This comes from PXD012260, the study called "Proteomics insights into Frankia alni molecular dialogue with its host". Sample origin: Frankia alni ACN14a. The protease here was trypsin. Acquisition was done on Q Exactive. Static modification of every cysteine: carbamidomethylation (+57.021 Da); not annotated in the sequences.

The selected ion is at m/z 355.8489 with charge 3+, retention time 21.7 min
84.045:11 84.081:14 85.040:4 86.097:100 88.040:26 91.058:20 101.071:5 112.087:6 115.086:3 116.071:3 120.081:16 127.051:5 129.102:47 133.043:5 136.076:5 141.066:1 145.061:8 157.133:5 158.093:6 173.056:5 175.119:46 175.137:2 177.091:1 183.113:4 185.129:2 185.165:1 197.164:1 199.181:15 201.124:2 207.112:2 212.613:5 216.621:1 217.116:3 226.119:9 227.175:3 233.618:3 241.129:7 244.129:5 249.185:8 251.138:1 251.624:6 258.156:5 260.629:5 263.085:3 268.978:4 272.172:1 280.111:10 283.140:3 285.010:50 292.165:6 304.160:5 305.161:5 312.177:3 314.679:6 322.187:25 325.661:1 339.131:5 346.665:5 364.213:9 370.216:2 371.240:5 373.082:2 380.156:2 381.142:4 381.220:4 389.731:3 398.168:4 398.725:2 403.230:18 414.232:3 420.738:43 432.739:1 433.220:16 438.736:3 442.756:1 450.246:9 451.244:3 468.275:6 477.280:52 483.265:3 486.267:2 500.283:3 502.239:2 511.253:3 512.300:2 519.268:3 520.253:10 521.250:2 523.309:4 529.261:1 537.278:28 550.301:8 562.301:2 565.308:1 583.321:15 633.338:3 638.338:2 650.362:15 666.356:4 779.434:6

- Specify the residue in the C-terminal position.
  That is arginine (R).

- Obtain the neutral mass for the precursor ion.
  1064.525 Da, found by subtracting 1.00728 from the m/z and multiplying the difference by 3.

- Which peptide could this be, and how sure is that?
  #1 DGDKISQFR [confident]

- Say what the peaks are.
  m/z 86.097: immonium L/I
m/z 175.119: y1
m/z 537.278: y4
m/z 88.040: a1
m/z 322.187: y2
m/z 433.220: y3-NH3
m/z 120.081: immonium F
m/z 650.362: y5
m/z 84.081: immonium K-NH3
m/z 84.045: immonium Q-NH3
m/z 520.253: y4-NH3
m/z 450.246: y3
m/z 145.061: a2
m/z 158.093: y1-NH3
m/z 112.087: immonium R-NH3
m/z 305.161: y2-NH3
m/z 173.056: b2
m/z 101.071: immonium Q
m/z 260.629: y4-NH3(2+)
m/z 381.220: y6-NH3(2+)
m/z 398.168: b4-H2O
m/z 519.268: y4-H2O
m/z 414.232: internal GDKI
m/z 389.731: y6(2+)
m/z 633.338: y5-NH3
m/z 217.116: y3-NH3(2+)
m/z 511.253: b5-H2O
m/z 438.736: y7-NH3(2+)
m/z 529.261: b5

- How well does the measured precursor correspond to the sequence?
  m/z (calc) = 355.8490; error = -0.2 ppm.

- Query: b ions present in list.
  b2 and b5.

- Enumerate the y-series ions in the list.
  y1, y2, y3, y4, y5 and y6.